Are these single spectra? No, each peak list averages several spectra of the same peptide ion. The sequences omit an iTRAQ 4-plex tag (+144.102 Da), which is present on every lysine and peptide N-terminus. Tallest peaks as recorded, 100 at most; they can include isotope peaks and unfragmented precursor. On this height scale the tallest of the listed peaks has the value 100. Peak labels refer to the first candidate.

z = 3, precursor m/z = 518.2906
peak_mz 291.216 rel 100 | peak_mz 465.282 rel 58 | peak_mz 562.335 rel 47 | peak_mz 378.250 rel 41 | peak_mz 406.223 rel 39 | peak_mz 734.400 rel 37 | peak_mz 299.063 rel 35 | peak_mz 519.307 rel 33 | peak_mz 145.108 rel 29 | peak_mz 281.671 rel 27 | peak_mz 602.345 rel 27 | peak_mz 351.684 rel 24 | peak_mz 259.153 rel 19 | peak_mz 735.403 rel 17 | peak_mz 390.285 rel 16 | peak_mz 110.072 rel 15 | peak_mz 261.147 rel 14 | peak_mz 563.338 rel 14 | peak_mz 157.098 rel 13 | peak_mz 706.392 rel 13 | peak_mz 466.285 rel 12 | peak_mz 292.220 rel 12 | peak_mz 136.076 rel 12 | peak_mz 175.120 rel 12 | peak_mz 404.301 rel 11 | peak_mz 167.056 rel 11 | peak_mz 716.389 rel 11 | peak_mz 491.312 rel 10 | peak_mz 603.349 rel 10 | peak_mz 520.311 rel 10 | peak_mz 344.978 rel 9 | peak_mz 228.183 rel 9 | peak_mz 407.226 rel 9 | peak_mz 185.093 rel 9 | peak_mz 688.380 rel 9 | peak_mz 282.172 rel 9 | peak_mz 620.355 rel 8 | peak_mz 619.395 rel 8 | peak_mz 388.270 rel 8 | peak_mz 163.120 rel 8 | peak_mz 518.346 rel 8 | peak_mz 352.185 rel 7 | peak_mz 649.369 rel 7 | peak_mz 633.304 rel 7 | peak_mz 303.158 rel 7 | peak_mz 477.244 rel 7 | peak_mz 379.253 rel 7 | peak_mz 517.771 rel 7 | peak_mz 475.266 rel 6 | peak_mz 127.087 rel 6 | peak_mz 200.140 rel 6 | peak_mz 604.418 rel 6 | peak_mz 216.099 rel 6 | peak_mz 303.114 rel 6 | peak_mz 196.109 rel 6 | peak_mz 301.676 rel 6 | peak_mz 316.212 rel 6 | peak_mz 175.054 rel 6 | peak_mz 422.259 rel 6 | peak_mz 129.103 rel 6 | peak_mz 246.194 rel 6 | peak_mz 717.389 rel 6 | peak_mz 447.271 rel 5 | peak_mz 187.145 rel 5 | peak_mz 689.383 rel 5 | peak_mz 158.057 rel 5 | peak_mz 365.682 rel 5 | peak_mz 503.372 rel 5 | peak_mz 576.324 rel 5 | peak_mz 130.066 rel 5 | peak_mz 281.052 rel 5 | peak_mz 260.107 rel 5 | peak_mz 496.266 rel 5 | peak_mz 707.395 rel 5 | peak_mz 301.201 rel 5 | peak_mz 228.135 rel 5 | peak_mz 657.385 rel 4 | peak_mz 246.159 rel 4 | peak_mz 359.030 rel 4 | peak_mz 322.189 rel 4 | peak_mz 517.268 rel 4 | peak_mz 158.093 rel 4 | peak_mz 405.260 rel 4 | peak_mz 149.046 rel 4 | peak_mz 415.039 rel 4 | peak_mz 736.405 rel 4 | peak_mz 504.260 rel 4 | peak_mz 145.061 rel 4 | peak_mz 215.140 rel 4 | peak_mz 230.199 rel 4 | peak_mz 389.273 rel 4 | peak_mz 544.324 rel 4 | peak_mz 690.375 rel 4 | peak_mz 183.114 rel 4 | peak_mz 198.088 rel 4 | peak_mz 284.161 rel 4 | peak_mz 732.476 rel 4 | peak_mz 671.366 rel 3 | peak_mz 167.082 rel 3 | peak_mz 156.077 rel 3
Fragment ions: 145.06 internal-GS, 145.11 intact tag, 157.10 internal-SP-CO, 167.08 internal-SP-H2O, 185.09 internal-SP, 187.15 internal-LT-CO, 198.09 internal-TN-H2O, 200.14 internal-NI-CO, 215.14 internal-LT, 216.10 internal-TN, 228.14 internal-NI, 259.15 b1, 281.67 y4^2+, 282.17 y4^2+ isotope, 291.22 y1, 292.22 y1 isotope, 378.25 y2, 379.25 y2 isotope, 406.22 b2, 407.23 b2 isotope, 447.27 y3-H2O, 465.28 y3, 466.29 y3 isotope, 491.31 a3, 544.32 y4-H2O, 562.34 y4, 563.34 y4 isotope, 602.35 b4-H2O, 603.35 b4-H2O isotope, 620.36 b4, 649.37 y5, 688.38 y6-H2O, 689.38 y6-H2O isotope, 690.38 y6-H2O 2nd isotope, 706.39 y6, 707.40 y6 isotope, 716.39 b5-H2O, 717.39 b5-H2O isotope, 734.40 b5, 735.40 b5 isotope, 736.41 b5 2nd isotope
Top candidate: NFLTNIGSPSSK, probability 99%
PTMs: only the fixed ones
Formula: C63[13C]6H113N17[15N]2O21

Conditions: The sample was sourced from Plasmodium falciparum. The method of fragmentation was HCD.